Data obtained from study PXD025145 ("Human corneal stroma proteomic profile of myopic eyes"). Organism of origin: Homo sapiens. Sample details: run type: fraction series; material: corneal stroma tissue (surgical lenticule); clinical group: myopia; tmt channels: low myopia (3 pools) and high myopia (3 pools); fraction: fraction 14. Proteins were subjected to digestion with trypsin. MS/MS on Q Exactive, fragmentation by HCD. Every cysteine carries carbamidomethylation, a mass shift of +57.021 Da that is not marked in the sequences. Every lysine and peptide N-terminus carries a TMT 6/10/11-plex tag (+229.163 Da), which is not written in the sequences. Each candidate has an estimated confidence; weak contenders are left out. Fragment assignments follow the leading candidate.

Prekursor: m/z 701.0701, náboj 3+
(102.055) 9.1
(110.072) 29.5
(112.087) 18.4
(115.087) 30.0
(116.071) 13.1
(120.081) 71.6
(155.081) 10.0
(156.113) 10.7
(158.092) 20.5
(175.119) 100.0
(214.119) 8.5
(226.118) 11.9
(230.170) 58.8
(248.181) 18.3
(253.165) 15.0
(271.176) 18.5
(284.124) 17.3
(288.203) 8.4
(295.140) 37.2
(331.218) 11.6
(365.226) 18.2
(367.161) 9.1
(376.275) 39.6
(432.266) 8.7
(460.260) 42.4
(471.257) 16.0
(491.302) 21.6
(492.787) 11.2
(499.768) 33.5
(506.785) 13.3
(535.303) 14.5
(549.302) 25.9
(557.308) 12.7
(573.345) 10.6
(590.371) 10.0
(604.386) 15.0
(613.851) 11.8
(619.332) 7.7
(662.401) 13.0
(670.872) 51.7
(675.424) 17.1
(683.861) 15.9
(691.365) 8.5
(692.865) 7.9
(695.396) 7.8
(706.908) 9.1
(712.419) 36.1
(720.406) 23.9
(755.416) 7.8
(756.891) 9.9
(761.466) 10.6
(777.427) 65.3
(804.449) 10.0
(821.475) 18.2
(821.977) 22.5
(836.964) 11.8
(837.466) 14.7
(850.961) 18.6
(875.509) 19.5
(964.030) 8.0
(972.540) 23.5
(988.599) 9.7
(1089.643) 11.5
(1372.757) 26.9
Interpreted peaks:
175.119,y1+ +R
288.203,y2+ +L
662.401,y5+ +NFL
761.466,y6+ +V
875.509,y7+ +N
988.599,y8+ +L
1089.643,y9+ +T
1372.757,y12+ +PGE
821.475,y14++ +LR
331.218,b1+ +T
460.260,b2+ +E
573.345,b3+ +L
365.226,b4++ +R
506.785,b7++ +PGE
557.308,b8++ +T
613.851,b9++ +L
670.872,b10++ +N
720.406,b11++ +V
777.427,b12++ +N
850.961,b13++ +F
158.092,y1-NH3+
271.176,y2-NH3+
712.419,b4-NH3+
432.266,a2+
695.396,precursor-NH3+++
155.081,internal PG
214.119,internal NV
284.124,internal PGE
102.055,imm(E)
112.087,imm(R-NH3)
120.081,imm(F)
230.170,cleaved tag
821.977,y14++ isotope
Candidate peptides:
1. TELRPGETLNVNFLLR 0.99
Elemental formula: C91[13C]4H158N25[15N]O27
Theoretical neutral mass: 2100.1894 Da
Mass error: -0.5 ppm
Bond coverage: 13 of 15
Protein: Complement C3 (C3, P01024)
Taxon: Homo sapiens
Measured neutral mass: 2100.188 Da
Order not fixed by the main ion series: P5-E7